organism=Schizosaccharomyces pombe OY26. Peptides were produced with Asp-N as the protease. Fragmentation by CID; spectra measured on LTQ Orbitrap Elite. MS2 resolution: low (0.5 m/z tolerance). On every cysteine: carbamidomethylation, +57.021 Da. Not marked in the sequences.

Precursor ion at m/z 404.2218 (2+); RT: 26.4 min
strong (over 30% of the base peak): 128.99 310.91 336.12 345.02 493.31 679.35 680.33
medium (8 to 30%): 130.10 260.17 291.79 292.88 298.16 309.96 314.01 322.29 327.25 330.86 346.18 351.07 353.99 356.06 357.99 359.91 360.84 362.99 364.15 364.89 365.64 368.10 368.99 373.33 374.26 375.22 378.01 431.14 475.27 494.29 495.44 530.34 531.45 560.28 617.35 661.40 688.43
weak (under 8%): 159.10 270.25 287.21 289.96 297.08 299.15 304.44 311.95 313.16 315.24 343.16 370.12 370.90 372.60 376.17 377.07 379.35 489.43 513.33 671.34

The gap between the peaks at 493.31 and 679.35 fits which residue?
A residue mass of 186.08, that of tryptophan (W), matches the observed gap of 186.04.

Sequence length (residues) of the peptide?
Peptide length = 7 residues.

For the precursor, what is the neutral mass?
Computed: 806.429 Da. Method: (m/z − 1.00728) × 2.

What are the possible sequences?
KWSKSAT (firm, 99%)

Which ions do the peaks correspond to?
679.35 [y6] | 493.31 [y5] | 680.33 [y6 isotope] | 345.02 [b6(2+)] | 298.16 [b2-NH3] | 530.34 [b4] | 260.17 [y3-H2O] | 661.40 [y6-H2O] | 617.35 [b5] | 475.27 [y5-H2O] | 688.43 [b6] | 494.29 [y5 isotope] | 513.33 [b4-NH3] | 159.10 [immonium W] | 297.08 [b2-H2O] | 287.21 [a2] | 671.34 [b6-NH3]

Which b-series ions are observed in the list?
b4, b5 and b6.

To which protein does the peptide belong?
Elongation factor 2 (eft201, O14460), residues 256 to 262.